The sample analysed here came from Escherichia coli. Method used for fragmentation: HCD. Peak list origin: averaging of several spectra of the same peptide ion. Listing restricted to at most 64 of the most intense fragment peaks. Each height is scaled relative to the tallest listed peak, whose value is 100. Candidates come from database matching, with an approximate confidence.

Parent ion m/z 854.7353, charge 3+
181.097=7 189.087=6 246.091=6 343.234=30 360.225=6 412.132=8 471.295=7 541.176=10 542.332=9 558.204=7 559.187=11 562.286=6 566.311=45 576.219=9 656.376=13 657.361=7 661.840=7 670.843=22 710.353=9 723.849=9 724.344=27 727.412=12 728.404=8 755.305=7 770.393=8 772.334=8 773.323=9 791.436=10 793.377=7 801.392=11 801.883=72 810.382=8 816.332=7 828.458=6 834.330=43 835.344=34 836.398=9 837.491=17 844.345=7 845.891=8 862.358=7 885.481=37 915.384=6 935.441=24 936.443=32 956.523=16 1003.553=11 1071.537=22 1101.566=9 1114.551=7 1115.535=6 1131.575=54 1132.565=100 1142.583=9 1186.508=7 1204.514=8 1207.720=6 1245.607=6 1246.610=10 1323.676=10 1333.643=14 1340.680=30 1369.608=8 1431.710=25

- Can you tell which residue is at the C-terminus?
  Lysine (K)

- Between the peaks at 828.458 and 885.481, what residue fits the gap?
  The gap comes to 57.023. The residue that fits is glycine (G), residue mass 57.021.

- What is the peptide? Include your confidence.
  1. STSGDQSGAAASTTPTADAGTANAGAPVK, probability 99%

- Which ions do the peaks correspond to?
  189.087 [b2] | 343.234 [y3] | 471.295 [y5] | 542.332 [y6] | 576.219 [b6] | 656.376 [y7] | 661.840 [y15-H2O^2] | 670.843 [y15^2] | 727.412 [y8] | 728.404 [y8 isotope] | 828.458 [y9] | 844.345 [b10-H2O] | 862.358 [b10] | 885.481 [y10] | 915.384 [b11-H2O] | 956.523 [y11] | 1071.537 [y12] | 1115.535 [y25^2] | 1142.583 [y13] | 1204.514 [b14-H2O] | 1323.676 [y15-NH3] | 1340.680 [y15]

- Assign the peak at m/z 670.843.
  At m/z 670.843 the ion is y15^2, which denotes the last 15 residues (PTADAGTANAGAPVK), charge 2+.